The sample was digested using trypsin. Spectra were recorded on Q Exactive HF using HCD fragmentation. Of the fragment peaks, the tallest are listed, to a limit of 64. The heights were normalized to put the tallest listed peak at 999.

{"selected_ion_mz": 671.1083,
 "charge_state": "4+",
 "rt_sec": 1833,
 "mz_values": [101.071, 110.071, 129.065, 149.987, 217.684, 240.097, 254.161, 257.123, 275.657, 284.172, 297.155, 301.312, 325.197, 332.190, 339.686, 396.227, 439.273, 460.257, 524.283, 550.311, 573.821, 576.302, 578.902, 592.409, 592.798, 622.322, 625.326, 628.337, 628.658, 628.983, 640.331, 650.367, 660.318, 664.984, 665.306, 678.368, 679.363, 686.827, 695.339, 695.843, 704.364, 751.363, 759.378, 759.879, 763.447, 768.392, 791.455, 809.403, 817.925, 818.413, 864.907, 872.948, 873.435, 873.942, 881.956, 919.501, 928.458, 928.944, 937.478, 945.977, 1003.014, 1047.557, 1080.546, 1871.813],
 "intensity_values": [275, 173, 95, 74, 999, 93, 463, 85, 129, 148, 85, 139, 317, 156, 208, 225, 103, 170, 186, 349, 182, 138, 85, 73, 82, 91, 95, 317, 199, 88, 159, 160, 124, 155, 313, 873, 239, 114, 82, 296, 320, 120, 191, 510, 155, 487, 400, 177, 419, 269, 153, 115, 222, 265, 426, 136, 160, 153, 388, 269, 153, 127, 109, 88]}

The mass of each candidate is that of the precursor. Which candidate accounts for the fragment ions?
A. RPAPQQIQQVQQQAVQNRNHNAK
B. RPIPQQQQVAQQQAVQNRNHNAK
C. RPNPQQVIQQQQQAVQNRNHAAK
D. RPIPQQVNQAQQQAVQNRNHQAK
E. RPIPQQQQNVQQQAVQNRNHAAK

Which one? A, RPAPQQIQQVQQQAVQNRNHNAK. Ion matches (b and y): 22 for A, 8 for B, 1 for C, 1 for D and 1 for E.

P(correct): 0.99
Fragment ions: 678.368 = b6, 759.879 = y13-NH3^2+, 768.392 = y13^2+, 254.161 = b2, 881.956 = y15^2+, 817.925 = y14^2+, 791.455 = b7, 937.478 = y16-NH3^2+, 550.311 = b5, 704.364 = y12^2+, 325.197 = b3, 695.843 = y12-NH3^2+, 101.071 = imm. Q, 945.977 = y16^2+, 873.942 = y15-NH3^2+ iso1, 396.227 = b7^2+, 873.435 = y15-NH3^2+, 339.686 = b6^2+, 524.283 = b9^2+, 573.821 = b10^2+, 809.403 = y14-NH3^2+, 110.071 = imm. H, 460.257 = b8^2+, 650.367 = a6, 640.331 = y11^2+, 332.190 = y3, 576.302 = y10^2+, 919.501 = b8, 275.657 = b5^2+, 1047.557 = b9, 1080.546 = y9, 297.155 = APQ internal, 257.123 = QQ internal